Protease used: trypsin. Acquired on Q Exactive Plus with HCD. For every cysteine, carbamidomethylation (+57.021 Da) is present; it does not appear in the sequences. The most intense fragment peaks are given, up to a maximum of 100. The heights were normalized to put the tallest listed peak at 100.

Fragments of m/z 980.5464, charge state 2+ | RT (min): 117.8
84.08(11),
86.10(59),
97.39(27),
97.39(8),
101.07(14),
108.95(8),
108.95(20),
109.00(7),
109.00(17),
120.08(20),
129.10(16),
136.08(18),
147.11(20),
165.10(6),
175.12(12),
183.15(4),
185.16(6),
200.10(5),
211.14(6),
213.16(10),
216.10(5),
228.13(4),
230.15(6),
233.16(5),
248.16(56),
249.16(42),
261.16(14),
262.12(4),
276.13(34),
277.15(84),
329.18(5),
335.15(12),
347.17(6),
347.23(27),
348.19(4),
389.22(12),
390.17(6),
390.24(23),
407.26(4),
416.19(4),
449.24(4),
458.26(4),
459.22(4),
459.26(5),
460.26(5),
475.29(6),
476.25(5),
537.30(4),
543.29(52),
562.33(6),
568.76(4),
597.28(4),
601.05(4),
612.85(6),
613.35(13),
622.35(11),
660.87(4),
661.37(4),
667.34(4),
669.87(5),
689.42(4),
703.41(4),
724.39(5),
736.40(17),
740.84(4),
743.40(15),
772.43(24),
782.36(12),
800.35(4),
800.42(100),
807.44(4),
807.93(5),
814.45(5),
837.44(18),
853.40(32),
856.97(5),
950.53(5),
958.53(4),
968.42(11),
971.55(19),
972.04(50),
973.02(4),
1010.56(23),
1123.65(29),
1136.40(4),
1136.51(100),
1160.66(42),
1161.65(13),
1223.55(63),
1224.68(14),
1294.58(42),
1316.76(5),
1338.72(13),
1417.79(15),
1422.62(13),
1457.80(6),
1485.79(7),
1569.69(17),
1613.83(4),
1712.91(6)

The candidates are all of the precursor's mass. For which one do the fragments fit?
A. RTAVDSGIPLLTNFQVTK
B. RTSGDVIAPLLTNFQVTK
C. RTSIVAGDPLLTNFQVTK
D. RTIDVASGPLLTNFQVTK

Answer: A

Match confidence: 0.99
Peak annotations: 84.08 is K-NH3 immonium | 86.10 is L/I immonium | 101.07 is Q immonium | 120.08 is F immonium | 129.10 is y1-H2O | 147.11 is y1 | 183.15 is internal-IP-CO | 211.14 is internal-IP | 216.10 is internal-TN | 228.13 is internal-QV | 230.15 is y2-H2O | 248.16 is y2 | 262.12 is internal-NF | 276.13 is internal-FQ | 329.18 is internal-LTN | 347.23 is y3 | 390.17 is internal-NFQ | 449.24 is b9++ | 458.26 is y4-NH3 | 475.29 is y4 | 476.25 is internal-LTNF | 543.29 is b5 | 562.33 is b11++ | 612.85 is b12++ | 622.35 is y5 | 660.87 is b13-H2O++ | 661.37 is b13-H2O++ 13C | 669.87 is b13++ | 736.40 is y6 | 743.40 is b14++ | 772.43 is a8 | 800.42 is b8 | 807.44 is b15++ | 807.93 is y15-NH3++ | 837.44 is y7 | 856.97 is b16++ | 950.53 is y8 | 971.55 is p-H2O++ | 972.04 is p-NH3++ | 1010.56 is b10 | 1123.65 is b11 | 1160.66 is y10 | 1224.68 is b12 | 1338.72 is b13 | 1417.79 is y13 | 1457.80 is a14 | 1485.79 is b14 | 1613.83 is b15 | 1712.91 is b16
Further peaks fit a co-eluting peptide: LYIFQASPADAGQYVCR (2+, m/z 979.97): 175.12 is y1 | 277.15 is b2 | 335.15 is y2 | 390.24 is b3 | 537.30 is b4 | 597.28 is y4 | 782.36 is y6 | 853.40 is y7 | 968.42 is y8 | 1136.51 is y10 | 1223.55 is y11 | 1294.58 is y12